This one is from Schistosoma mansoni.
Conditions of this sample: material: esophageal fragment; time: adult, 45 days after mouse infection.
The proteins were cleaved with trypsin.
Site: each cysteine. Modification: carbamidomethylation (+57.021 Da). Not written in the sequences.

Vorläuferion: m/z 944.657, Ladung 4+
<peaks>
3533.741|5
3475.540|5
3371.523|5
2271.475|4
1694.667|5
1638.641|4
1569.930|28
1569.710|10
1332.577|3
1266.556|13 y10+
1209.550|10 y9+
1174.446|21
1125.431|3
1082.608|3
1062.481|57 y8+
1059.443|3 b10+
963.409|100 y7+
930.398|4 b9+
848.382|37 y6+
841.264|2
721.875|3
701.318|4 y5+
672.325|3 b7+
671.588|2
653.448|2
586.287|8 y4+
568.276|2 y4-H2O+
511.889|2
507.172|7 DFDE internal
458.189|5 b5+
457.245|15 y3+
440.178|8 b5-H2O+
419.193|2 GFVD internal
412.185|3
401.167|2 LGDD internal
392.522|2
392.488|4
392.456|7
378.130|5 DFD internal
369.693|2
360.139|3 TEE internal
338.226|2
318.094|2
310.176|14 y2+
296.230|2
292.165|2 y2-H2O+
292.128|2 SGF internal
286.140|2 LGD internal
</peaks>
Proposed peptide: GLGDDLTEEEIDDM(+15.99)IRDTDTDGSGFVDFDEFYK
Estimated probability: 0.90
Other possibilities: none
PTMs: oxidation on M14
Formula: C161H235N37O66S
Theoretical neutral mass: 3774.5891 Da
Matched intensity: 71%
Bonds covered: 13 of 32
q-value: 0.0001
Observed mass: 3774.599 Da
Residues the ladder does not order: G1-D5, L6-T7, I11-S23, Y32-K33